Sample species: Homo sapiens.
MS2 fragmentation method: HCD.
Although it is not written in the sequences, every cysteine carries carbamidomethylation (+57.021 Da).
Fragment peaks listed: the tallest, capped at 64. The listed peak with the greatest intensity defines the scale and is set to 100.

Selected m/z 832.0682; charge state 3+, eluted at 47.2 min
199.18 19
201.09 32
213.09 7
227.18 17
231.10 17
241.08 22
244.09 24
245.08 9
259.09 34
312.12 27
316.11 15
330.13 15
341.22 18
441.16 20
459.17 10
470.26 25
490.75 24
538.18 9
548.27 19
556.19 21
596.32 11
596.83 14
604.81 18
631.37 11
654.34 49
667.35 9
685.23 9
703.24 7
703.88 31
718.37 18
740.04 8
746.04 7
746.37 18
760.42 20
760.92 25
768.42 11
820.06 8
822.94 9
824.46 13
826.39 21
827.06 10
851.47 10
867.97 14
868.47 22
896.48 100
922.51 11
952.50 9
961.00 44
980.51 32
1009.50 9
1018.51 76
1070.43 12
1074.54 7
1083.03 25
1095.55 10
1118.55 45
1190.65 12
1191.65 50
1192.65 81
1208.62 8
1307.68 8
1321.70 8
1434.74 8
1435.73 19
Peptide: EEAEDEGSQLVVLDPDHPLM(+15.99)VR (99%)
Theoretical neutral mass: 2493.1693 Da
Intensity explained: 70%
Source protein: Coiled-coil domain-containing protein 40 (CCDC40, Q4G0X9)
Residues: 269-290
Protein's organism: Homo sapiens
Neutral mass: 2493.183 Da
Fragment matches: 201.09: internal EA | 213.09: internal DP | 231.10: a_2 | 241.08: b_2-H2O | 245.08: internal ED | 259.09: b_2 | 312.12: b_3-H2O | 316.11: internal AED | 330.13: b_3 | 341.22: internal QLV | 441.16: b_4-H2O | 459.17: b_4 | 490.75: y_8(2+) | 548.27: y_9(2+) | 556.19: b_5-H2O | 604.81: y_10(2+) | 631.37: y_5 | 654.34: y_11(2+) | 685.23: b_6-H2O | 703.24: b_6 | 703.88: y_12(2+) | 746.04: y_20(3+) | 746.37: y_20(3+) isotope | 760.42: y_13(2+) | 760.92: y_13(2+) isotope | 768.42: y_6 | 824.46: y_14(2+) | 826.39: prec-NH3(3+) | 867.97: y_15(2+) | 868.47: y_15(2+) isotope | 896.48: y_16(2+) | 961.00: y_17(2+) | 980.51: y_8 | 1009.50: y_18-H2O(2+) | 1018.51: y_18(2+) | 1070.43: b_10-H2O | 1083.03: y_19(2+) | 1118.55: y_20(2+) | 1208.62: y_10 | 1307.68: y_11